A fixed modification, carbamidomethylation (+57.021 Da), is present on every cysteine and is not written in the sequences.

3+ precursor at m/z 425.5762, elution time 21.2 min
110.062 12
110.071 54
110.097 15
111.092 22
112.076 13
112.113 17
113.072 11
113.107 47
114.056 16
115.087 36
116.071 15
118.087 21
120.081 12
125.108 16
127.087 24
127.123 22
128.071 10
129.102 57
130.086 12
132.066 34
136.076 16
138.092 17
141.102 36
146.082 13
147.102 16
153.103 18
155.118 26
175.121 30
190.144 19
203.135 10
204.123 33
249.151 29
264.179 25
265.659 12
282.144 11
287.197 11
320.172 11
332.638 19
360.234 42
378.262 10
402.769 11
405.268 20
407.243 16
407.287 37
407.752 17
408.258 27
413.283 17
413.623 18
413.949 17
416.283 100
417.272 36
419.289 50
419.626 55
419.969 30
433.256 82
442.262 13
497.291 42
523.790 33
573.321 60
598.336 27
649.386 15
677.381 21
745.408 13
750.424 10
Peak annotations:
175.121: y1 +R
360.234: y3 +GK
497.291: y4 +H
249.151: y4++
598.336: y5 +T
745.408: y6 +F
320.172: b2 +RY
433.256: b3 +I
265.659: b4++ +P
677.381: b5 +F
405.268: a3
649.386: a5
110.071: immonium H
120.081: immonium F
136.076: immonium Y
Likeliest peptide: RYIPFTHGKR
Confidence in the match: high, 99%
Modified residues: none
Monoisotopic mass: 1273.7044 Da
Error: +1.9 ppm
Intensity explained: 26%
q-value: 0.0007
Measured neutral mass: 1273.707 Da
Order not shown by the fragments: R1-Y2, G8-K9

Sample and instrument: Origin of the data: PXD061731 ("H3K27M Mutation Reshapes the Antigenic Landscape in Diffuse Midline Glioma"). Species: Homo sapiens. The sample: strain: BT245; material: cells; genotype: H3K27M knockout (mutant H3F3A allele disrupted); health: diffuse midline glioma, H3K27-altered; treatment: untreated; medium: tumour stem medium; extract: HLA class I immunoprecipitation (W6/32). Keep in mind that nobody digested this sample with a protease before measuring it. The measurements used Orbitrap Exploris 480 as the mass spectrometer and HCD for fragmentation.